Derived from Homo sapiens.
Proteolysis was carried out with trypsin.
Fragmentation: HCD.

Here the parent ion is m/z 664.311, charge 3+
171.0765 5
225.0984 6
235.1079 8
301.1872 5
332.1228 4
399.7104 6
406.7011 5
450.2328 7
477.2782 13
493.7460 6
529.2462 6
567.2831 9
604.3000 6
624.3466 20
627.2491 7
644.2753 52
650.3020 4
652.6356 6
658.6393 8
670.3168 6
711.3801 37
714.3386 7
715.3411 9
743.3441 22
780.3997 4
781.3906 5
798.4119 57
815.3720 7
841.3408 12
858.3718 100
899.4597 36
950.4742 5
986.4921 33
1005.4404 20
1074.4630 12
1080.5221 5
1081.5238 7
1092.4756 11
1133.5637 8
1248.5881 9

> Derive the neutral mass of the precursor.
1989.911 Da, obtained as 3 × (m/z − 1.00728).

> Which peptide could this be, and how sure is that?
[Carbamyl]-NRTNDVDFSTSSFSRSK, 99%

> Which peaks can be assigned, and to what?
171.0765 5 none
225.0984 6 none
235.1079 8 int(FS)
301.1872 5 none
332.1228 4 none
399.7104 6 y7^2
406.7011 5 none
450.2328 7 y8^2
477.2782 13 y4
493.7460 6 y9^2
529.2462 6 b4
567.2831 9 y10^2
604.3000 6 none
624.3466 20 y5
627.2491 7 b5-NH3
644.2753 52 b5
650.3020 4 none
652.6356 6 none
658.6393 8 p-NH3^3
670.3168 6 none
711.3801 37 y6
714.3386 7 none
715.3411 9 none
743.3441 22 b6
780.3997 4 y7-H2O
781.3906 5 y7-NH3
798.4119 57 y7
815.3720 7 none
841.3408 12 b7-NH3
858.3718 100 b7
899.4597 36 y8
950.4742 5 none
986.4921 33 y9
1005.4404 20 b8
1074.4630 12 b9-H2O
1080.5221 5 none
1081.5238 7 none
1092.4756 11 b9
1133.5637 8 y10
1248.5881 9 y11

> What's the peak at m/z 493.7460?
m/z 493.7460 is assigned as y9^2, that is, the last 9 residues (STSSFSRSK), charge 2+.

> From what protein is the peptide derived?
Zinc finger MYM-type protein 2 (ZMYM2, Q9UBW7), residues 148 to 164.

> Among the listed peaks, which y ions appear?
y4, y5, y6, y7, y8, y9, y10 and y11.

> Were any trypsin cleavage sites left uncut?
The count is 2, after R2 and R15.